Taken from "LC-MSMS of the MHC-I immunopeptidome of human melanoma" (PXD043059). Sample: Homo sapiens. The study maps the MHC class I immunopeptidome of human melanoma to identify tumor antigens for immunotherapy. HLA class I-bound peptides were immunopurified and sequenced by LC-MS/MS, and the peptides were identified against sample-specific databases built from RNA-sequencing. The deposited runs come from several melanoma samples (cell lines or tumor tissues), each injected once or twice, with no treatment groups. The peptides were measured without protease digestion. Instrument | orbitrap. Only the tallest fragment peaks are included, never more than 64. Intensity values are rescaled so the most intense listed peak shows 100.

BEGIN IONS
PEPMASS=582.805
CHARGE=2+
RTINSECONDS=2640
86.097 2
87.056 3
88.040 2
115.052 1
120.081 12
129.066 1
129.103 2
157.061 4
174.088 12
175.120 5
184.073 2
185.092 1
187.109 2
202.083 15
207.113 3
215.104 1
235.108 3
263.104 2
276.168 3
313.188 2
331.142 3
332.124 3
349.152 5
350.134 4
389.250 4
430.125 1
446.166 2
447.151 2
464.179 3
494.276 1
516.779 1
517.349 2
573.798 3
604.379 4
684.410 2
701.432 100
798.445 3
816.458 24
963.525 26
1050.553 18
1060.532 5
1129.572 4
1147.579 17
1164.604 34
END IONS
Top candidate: NSFDPSKITR (prob. 99%)
Mods: none; Intensity explained: 89%; Source protein: Centromere protein R (ITGB3BP, Q13352); Residues the ladder does not order: none
Labelled peaks:
m/z 175.120: y1
m/z 276.168: y2
m/z 389.250: y3
m/z 517.349: y4
m/z 604.379: y5
m/z 701.432: y6
m/z 816.458: y7
m/z 963.525: y8
m/z 1050.553: y9
m/z 202.083: b2
m/z 349.152: b3
m/z 464.179: b4
m/z 684.410: y6-NH3
m/z 798.445: y7-H2O
m/z 516.779: y9-H2O^2
m/z 184.073: b2-H2O
m/z 331.142: b3-H2O
m/z 332.124: b3-NH3
m/z 446.166: b4-H2O
m/z 447.151: b4-NH3
m/z 87.056: a1
m/z 174.088: a2
m/z 573.798: prec-H2O^2
m/z 1164.604: prec
m/z 185.092: PS internal
m/z 207.113: SF-CO internal
m/z 235.108: SF internal
m/z 263.104: FD internal
m/z 313.188: PSK internal
m/z 350.134: SFD internal
m/z 86.097: imm. L/I
m/z 88.040: imm. D
m/z 120.081: imm. F